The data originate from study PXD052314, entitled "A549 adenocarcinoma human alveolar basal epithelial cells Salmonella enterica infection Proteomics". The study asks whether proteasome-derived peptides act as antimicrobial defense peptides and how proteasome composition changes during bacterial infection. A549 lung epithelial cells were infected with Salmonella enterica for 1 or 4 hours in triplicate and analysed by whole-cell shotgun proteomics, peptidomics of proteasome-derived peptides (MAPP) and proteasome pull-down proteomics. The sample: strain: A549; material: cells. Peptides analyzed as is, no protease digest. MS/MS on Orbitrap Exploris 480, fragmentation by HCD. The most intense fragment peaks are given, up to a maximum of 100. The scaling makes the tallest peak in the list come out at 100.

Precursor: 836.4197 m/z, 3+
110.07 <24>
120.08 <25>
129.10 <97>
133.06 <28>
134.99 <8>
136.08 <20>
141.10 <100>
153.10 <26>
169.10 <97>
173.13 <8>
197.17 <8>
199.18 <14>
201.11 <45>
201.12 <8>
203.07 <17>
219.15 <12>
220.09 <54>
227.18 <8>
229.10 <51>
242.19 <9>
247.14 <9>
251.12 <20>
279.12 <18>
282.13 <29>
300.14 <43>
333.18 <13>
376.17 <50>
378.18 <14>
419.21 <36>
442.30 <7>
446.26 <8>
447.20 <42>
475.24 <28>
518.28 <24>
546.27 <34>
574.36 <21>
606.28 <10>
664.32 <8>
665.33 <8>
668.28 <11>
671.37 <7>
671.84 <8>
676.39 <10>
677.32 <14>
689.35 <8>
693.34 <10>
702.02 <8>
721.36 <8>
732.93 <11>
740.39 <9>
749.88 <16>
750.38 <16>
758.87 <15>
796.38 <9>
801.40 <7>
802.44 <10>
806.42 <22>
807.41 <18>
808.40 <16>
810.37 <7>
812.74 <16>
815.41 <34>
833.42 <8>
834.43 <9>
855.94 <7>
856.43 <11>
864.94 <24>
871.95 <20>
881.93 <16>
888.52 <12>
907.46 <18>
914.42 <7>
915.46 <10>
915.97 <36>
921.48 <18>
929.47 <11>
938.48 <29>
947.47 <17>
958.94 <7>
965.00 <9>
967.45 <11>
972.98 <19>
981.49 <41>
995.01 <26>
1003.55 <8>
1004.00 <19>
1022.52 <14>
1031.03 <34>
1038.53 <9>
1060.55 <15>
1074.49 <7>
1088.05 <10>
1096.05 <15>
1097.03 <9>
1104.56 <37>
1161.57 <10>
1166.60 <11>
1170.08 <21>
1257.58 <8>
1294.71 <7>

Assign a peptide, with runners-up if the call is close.
APMFVMGVNHEKYDNSLKIISN
Confidence: 0.99
Competing matches: none in contention

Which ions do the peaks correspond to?
H immonium (110.07) | F immonium (120.08) | y1 (133.06) | Y immonium (136.08) | a2 (141.10) | b2 (169.10) | internal SL-CO (173.13) | internal II-CO (199.18) | internal PM-CO (201.11) | internal SL (201.12) | y2-NH3 (203.07) | internal FV-CO (219.15) | y2 (220.09) | internal II (227.18) | internal PM (229.10) | internal LK (242.19) | internal FV (247.14) | internal MF-CO (251.12) | internal MF (279.12) | b3-H2O (282.13) | b3 (300.14) | y3 (333.18) | internal PMF (376.17) | internal MFV (378.18) | a4 (419.21) | internal SLKI (442.30) | y4 (446.26) | b4 (447.20) | internal PMFV (475.24) | a5 (518.28) | b5 (546.27) | y5 (574.36) | internal PMFVM (606.28) | b6 (677.32) | b14^2+ (810.37) | y21^3+ (812.74) | b8-H2O (815.41) | b8 (833.42) | y8 (888.52) | y16-NH3^2+ (907.46) | y16^2+ (915.97) | b17-NH3^2+ (958.94) | b17^2+ (967.45) | y17-NH3^2+ (972.98) | y17^2+ (981.49) | y9 (1003.55) | y18-NH3^2+ (1022.52) | y18^2+ (1031.03) | b19^2+ (1088.05) | y19-NH3^2+ (1096.05) | y19^2+ (1104.56) | y20-NH3^2+ (1161.57) | y10 (1166.60) | y20^2+ (1170.08) | y11 (1294.71)